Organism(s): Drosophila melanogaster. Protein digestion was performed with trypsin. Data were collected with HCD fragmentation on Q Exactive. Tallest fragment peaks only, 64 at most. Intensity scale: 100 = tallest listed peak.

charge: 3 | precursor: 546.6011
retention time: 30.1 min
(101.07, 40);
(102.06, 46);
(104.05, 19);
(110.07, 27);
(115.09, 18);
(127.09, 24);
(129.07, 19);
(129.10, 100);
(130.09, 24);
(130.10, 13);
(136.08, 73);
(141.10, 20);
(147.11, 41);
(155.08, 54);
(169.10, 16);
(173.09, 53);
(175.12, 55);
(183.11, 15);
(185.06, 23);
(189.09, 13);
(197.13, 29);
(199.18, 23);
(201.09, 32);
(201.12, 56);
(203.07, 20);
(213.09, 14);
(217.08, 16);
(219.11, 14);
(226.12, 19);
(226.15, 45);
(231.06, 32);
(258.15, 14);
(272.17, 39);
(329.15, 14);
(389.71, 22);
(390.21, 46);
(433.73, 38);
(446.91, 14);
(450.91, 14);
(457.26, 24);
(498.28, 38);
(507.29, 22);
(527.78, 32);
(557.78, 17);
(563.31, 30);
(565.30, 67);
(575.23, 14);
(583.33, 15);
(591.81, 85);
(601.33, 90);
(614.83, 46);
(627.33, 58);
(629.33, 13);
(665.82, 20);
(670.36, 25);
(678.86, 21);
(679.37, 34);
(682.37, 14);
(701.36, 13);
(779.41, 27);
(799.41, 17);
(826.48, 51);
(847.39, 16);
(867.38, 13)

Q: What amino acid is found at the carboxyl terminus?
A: R = arginine.

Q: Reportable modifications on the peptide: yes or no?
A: No modification to report.

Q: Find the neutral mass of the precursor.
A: That works out to 1636.781 Da: (m/z − 1.00728) × 3.

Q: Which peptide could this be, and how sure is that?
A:
#1 DDGPAGAGGNPKPELSR	very strong, 99%

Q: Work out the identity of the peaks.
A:
102.06,imm(E)
175.12,y1
203.07,a2
226.12,int(GPA)
231.06,b2
450.91,y14 3+
527.78,y10 2+
563.31,y11 2+
591.81,y12 2+
601.33,y5
627.33,y13 2+
826.48,y7